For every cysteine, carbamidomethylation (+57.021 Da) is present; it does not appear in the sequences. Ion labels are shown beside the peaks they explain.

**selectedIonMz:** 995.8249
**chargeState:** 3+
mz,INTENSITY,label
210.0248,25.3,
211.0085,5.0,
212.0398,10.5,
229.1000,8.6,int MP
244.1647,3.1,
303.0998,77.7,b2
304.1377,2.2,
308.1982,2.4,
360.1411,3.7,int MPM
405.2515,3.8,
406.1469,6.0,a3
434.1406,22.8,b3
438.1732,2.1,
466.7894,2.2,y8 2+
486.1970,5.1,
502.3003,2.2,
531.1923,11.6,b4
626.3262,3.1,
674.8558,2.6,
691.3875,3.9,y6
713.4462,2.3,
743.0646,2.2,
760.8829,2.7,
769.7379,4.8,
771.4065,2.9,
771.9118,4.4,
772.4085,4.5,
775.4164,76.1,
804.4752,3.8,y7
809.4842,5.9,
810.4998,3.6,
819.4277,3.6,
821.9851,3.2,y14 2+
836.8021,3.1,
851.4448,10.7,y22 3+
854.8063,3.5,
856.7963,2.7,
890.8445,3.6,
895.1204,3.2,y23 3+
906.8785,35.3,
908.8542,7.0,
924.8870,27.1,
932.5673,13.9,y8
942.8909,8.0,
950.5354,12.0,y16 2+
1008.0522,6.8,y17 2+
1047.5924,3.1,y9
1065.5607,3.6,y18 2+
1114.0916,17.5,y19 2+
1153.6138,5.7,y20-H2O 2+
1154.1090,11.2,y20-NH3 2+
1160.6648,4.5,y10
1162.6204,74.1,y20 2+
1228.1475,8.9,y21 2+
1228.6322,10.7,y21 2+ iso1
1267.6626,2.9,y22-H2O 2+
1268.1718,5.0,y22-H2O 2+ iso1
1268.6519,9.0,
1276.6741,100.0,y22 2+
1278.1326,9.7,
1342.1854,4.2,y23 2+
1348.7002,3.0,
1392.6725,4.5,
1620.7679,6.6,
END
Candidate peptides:
1. (+42.01)-MEMPMPPDDQELRNVIDKLAQFVAR - secure
Modified residues: acetylation on the N-terminus
Molecular formula: C129H209N35O40S3
Theoretical neutral mass: 2984.4558 Da
Cleavages seen: 14 of 24
From protein: Calcium homeostasis endoplasmic reticulum protein (Cherp, Q8CGZ0)
Location: 1-25
Taxon: Mus musculus
Residues the ladder does not order: M1-E2, Q10-E11, L12-V15, A20-R25

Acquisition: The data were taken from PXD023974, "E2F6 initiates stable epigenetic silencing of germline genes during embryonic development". This sample is of Mus musculus origin. The mass spectrometer was Q Exactive Plus.